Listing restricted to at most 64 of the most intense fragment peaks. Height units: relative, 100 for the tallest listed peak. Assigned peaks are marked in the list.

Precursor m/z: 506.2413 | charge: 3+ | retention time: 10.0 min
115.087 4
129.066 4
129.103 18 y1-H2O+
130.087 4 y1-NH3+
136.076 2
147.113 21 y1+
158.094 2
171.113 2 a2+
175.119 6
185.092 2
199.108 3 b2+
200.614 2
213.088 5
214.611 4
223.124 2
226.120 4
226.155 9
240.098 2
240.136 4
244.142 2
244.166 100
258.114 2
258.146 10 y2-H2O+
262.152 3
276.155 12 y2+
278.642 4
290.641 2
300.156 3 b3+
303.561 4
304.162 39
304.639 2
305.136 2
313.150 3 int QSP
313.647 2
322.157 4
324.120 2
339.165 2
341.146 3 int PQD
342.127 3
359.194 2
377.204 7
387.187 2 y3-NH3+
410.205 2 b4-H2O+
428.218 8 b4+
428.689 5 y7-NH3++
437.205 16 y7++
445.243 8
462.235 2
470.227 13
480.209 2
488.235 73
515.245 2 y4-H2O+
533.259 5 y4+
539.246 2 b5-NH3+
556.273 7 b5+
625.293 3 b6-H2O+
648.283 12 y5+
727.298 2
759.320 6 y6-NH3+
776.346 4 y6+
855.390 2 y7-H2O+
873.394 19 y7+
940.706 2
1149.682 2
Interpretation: PTTQQSPQDEQEK isolated at M+1 (confidence 0.90)
Modified residues: none
Elemental formula: C61H98N18O27
Calculated mass: 1514.6849 Da
Bond coverage: 10 of 12
Measured neutral mass: 1515.702 Da (M+1 peak)
Residues the ladder does not order: P1-T2, E10-Q11

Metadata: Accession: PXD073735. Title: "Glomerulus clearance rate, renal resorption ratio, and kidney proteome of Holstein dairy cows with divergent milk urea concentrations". Source species: Bos taurus. Sample conditions: strain: German Holstein; material: kidney cortex and medulla; medium: total mixed ration, 15% crude protein. The digestion used trypsin. The experiment used Q Exactive HF as its mass spectrometer.